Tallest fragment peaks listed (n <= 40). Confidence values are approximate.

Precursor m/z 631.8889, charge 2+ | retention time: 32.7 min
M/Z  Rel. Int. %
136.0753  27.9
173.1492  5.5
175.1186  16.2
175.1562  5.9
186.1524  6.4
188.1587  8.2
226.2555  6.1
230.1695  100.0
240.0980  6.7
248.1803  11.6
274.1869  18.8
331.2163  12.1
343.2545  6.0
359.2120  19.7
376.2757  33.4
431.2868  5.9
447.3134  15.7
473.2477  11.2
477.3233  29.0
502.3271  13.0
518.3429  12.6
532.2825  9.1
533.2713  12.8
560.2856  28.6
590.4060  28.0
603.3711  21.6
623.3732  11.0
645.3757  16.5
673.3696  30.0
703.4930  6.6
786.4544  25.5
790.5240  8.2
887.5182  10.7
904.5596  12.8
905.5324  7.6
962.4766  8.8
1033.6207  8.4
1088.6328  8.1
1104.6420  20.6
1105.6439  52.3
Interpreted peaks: cleaved tag at 230.1695 | a1 at 331.2163 | b1 at 359.2120 | y1 at 376.2757 | b2 at 473.2477 | y2 at 477.3233 | b3 at 560.2856 | y3 at 590.4060 | parent-NH3(2+) at 623.3732 | a4 at 645.3757 | b4 at 673.3696 | y4 at 703.4930 | b5 at 786.4544 | y5 at 790.5240 | y6 at 904.5596
Potential peptides:
* [TMT6plex]-ENSIITK[TMT6plex], probability 99%
Modified residues: a TMT 6/10/11-plex tag on the N-terminus and a TMT 6/10/11-plex tag on K7; Calculated monoisotopic mass: 1261.7647 Da; Precursor error: -1.2 ppm; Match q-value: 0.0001; Protein: Pre-mRNA-splicing factor SLU7 (SLU7, O95391); Protein positions: 108-114; Organism: Homo sapiens

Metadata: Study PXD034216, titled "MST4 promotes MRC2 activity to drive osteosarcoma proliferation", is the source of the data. The sample was prepared from Homo sapiens. Conditions of this sample: strain: SaOS-2; material: osteosarcoma cells; tmt mix: MST4 overexpression and empty vector control, three replicates each. For digestion, trypsin was used. Mass spectrometer Orbitrap Fusion, fragmentation HCD.